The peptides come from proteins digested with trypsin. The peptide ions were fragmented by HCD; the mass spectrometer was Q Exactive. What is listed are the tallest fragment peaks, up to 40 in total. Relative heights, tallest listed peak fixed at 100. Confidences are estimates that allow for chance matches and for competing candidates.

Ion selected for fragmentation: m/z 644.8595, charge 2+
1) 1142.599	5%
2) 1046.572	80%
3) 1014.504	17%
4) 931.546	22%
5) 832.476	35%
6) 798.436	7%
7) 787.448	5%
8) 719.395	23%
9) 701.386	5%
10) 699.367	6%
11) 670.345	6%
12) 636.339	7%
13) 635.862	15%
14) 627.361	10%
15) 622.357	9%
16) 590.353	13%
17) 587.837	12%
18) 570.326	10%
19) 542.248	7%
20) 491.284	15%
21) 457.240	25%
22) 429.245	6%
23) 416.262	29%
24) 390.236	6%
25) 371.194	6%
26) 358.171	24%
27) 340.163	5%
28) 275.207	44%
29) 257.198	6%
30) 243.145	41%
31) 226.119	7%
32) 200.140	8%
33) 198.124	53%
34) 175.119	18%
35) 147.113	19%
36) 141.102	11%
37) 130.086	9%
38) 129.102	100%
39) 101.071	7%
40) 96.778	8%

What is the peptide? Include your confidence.
(+57.02)-GKDVIEVTDKK - 85%; or something unlisted - 15%

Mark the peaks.
129.102 = y(1)-H2O+; 130.086 = y(1)-NH3+; 147.113 = y(1)+; 226.119 = b(2)-NH3+; 243.145 = b(2)+; 257.198 = y(2)-H2O+; 275.207 = y(2)+; 340.163 = b(3)-H2O+; 358.171 = b(3)+; 390.236 = y(3)+; 429.245 = a(4)+; 457.240 = b(4)+; 491.284 = y(4)+; 570.326 = b(5)+; 587.837 = y(10)++; 590.353 = y(5)+; 636.339 = precursor-NH3++; 699.367 = b(6)+; 701.386 = y(6)-H2O+; 719.395 = y(6)+; 798.436 = b(7)+; 832.476 = y(7)+; 931.546 = y(8)+; 1014.504 = b(9)+; 1046.572 = y(9)+; 1142.599 = b(10)+

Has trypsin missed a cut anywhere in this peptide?
2, on the C-terminal side of K2 and K10.

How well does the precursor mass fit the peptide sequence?
Theory gives m/z 644.8590; the error is then +0.8 ppm.